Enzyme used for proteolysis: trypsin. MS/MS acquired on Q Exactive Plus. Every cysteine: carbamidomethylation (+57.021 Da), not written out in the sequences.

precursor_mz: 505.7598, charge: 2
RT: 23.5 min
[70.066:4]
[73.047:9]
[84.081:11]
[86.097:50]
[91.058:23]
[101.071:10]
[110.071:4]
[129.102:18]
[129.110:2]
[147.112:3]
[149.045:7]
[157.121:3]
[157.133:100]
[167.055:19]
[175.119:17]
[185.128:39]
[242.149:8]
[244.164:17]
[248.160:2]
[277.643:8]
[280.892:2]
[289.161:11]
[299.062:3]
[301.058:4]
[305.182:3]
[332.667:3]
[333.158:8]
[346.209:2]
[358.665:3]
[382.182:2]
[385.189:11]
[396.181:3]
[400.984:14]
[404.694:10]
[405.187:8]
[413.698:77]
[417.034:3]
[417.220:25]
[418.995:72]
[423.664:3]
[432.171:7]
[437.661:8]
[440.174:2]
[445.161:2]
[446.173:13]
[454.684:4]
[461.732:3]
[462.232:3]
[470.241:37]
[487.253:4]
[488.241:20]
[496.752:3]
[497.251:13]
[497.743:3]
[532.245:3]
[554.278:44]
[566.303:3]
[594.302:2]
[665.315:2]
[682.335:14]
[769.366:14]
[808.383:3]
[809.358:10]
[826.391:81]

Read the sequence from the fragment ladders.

In neutral form, the 2+ precursor at m/z 505.7598 has a mass of 1009.505 Da.

y ions: C-terminus first, starting mass water plus a proton (19.018):
y1 175.119: +156.101 = R
y2 289.161: +114.042 = N
y3 417.220: +128.059 = Q
y4 554.278: +137.058 = H
y5 682.335: +128.057 = Q
y6 769.366: +87.031 = S
y7 826.391: +57.025 = G
Last y -> MH+ (whole peptide): 184.12 = a gap that fits A + L/I (order open)

The b-ion series, read from the N-terminus, with a start of 1.007 (one proton):
b2 185.128: +184.121 = a gap that fits A + L/I (order open)
b3 242.149: +57.021 = G
b 594.302: +352.153 = a gap that this step does not resolve
From the final b ion to the full peptide (MH+, water subtracted): 398.20 = a gap that this step does not resolve

Partial sequence: <184.121>GSQHQNR.

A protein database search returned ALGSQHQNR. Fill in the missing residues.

- AL: calculated 184.121, observed 184.121
Total: 1009.505 Da calculated, 1009.505 Da from the precursor.

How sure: 0.99
Interpreted peaks: a2 157.133, y7 826.391, y7++ 413.698, imm(L/I) 86.097, y4 554.278, b2 185.128, y8++ 470.241, y3 417.220, y1 175.119, y6 769.366, y5 682.335, y6++ 385.189, y2 289.161, imm(Q) 101.071, y7-H2O++ 404.694, y7-NH3 809.358, b3 242.149, y7-NH3++ 405.187, y5-NH3++ 333.158, y4++ 277.643, imm(H) 110.071, a6 566.303, y7-H2O 808.383, precursor-H2O++ 496.752, y8-NH3++ 461.732, y5-NH3 665.315, b6 594.302